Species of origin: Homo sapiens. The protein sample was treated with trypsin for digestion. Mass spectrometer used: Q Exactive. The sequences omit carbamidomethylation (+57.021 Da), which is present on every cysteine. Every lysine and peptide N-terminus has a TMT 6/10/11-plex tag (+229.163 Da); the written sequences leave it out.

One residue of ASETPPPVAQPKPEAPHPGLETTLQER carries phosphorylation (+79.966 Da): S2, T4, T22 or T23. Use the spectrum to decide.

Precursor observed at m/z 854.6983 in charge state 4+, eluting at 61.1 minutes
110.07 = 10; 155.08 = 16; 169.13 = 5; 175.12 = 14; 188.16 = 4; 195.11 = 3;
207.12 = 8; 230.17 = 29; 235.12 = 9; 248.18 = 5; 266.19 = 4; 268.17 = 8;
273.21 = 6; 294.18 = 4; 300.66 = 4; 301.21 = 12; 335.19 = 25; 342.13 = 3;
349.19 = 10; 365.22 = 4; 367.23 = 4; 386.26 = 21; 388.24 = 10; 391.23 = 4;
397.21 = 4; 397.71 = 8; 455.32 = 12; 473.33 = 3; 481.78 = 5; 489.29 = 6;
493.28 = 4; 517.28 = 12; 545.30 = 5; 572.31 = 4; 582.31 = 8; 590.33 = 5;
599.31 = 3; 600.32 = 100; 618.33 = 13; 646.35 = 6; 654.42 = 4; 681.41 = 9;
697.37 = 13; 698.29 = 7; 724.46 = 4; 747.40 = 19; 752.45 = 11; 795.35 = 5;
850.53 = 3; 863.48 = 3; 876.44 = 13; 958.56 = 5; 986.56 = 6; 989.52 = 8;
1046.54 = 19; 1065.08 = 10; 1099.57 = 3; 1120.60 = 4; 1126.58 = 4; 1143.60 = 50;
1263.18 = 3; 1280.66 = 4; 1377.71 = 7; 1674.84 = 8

T4 carries the modification: ASET(+79.97)PPPVAQPKPEAPHPGLETTLQER. A modification at T4 accounts for b2 at 388.24 and b3 at 517.28, whereas one at S2 does not. y6 at 747.40, y9 at 1046.54 and y10 at 1143.60: consistent with T4, not with T22. Ion(s) y6 at 747.40, y9 at 1046.54 and y10 at 1143.60: match for T4, no match for T23.

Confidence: very strong
Annotated peaks:
110.07,imm(H)
155.08,internal PG
175.12,y1
195.11,internal PP
207.12,internal PH-CO
230.17,cleaved tag
235.12,internal PH
268.17,internal PVA
273.21,a1
294.18,internal PPV
301.21,b1
365.22,internal PPVA
388.24,b2
391.23,internal PPPV
397.21,internal PGLE
455.32,internal PK
489.29,a3
493.28,internal PPVAQ
517.28,b3
545.30,y4
572.31,y10 2+
590.33,internal PPPVAQ
600.32,b4-H3PO4
646.35,y5
654.42,internal AQPK
681.41,internal PKPE
697.37,b5-H3PO4
698.29,b4
747.40,y6
752.45,internal PKPEA
795.35,b5
850.53,internal PVAQPK
876.44,y7
989.52,y8
1046.54,y9
1065.08,y17 2+
1120.60,y18-NH3 2+
1126.58,y10-NH3
1143.60,y10
1280.66,y11
1377.71,y12
1674.84,y15